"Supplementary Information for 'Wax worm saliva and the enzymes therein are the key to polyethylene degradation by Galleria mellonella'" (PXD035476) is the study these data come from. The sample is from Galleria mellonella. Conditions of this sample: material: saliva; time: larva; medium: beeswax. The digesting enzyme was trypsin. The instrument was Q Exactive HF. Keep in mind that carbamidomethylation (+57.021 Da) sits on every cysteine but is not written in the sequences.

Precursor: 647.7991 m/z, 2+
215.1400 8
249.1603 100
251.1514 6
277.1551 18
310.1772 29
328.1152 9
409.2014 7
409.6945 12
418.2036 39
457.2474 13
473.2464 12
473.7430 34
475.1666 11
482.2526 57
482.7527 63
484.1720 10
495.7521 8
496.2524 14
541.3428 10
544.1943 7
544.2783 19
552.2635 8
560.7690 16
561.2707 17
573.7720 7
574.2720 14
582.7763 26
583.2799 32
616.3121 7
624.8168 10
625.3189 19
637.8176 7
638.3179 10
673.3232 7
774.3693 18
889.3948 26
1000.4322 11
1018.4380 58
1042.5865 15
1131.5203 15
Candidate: YLEDTESFYK, 99%
Precursor error: +5.5 ppm
Bonds covered: 8 of 9
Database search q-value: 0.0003
Observed mass: 1293.584 Da
Stretches of unproven order: Y9-K10
Explained peaks:
y2: 310.1772
y3: 457.2474
y4: 544.2783
y5: 673.3232
y6: 774.3693
y7: 889.3948
y8: 1018.4380
y9: 1131.5203
b2: 277.1551
y8-H2O: 1000.4322
a2: 249.1603
internal-EDTE: 475.1666